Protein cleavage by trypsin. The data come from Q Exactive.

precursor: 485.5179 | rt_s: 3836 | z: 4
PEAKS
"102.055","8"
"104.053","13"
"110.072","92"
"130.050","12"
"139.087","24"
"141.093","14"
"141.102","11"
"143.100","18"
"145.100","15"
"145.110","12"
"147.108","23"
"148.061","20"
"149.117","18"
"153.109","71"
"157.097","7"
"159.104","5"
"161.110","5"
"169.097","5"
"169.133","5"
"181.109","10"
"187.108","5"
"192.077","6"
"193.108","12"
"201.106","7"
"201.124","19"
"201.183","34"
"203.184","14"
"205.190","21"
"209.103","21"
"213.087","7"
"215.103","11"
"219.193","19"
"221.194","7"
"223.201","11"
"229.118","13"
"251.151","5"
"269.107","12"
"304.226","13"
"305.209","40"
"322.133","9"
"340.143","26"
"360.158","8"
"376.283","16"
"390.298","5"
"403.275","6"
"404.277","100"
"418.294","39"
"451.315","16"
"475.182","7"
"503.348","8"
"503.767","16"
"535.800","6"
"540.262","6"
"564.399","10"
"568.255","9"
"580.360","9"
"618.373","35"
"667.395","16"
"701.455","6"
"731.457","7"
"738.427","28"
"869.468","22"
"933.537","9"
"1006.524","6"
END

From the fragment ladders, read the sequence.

The precursor's neutral mass is 1938.042 Da, given m/z 485.5179 and charge 4+.

Stepping through the y ions from the C-terminus, beginning from water plus a proton (19.018):
y1 148.061: +129.043 = E
y2 580.360: +432.299 = K(+304.21)
y3 667.395: +87.035 = S
y4 738.427: +71.032 = A
y5 869.468: +131.041 = M
y6 1006.524: +137.056 = H
Going from the last y ion to the whole peptide (MH+): 932.53 = a gap, left open

From a start of one proton (1.007), the b ions read from the N-terminal end:
b1 404.277: +403.270 = V with the terminal +304.21
b2 503.348: +99.071 = V
b3 618.373: +115.025 = D
b4 731.457: +113.084 = L/I
b6 933.537: +202.080 = tentatively A + M, or T + T, order unknown

Reading, N- to C-terminus: [+304.2054]-VVDL[202.080 Da]HMASK[+304.2054]E (unresolved stretches are given as masses). Each L may be isoleucine.

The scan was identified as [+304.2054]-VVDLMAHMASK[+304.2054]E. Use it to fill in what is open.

202.080 Da is MA, whose residues add up to 202.078.
Total: 1938.053 Da calculated, 1938.042 Da from the precursor.

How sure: 99%
Assigned peaks: 148.061 y1 +E | 580.360 y2 +K[+304.2054] | 667.395 y3 +S | 738.427 y4 +A | 869.468 y5 +M | 1006.524 y6 +H | 503.767 y6++ | 404.277 b1 +[+304.2054]-V | 503.348 b2 +V | 618.373 b3 +D | 731.457 b4 +L | 933.537 b6 +MA | 535.800 b7++ +H | 130.050 y1-H2O | 376.283 a1 | 340.143 internal MAH | 360.158 internal DLM | 102.055 immonium E | 104.053 immonium M | 110.072 immonium H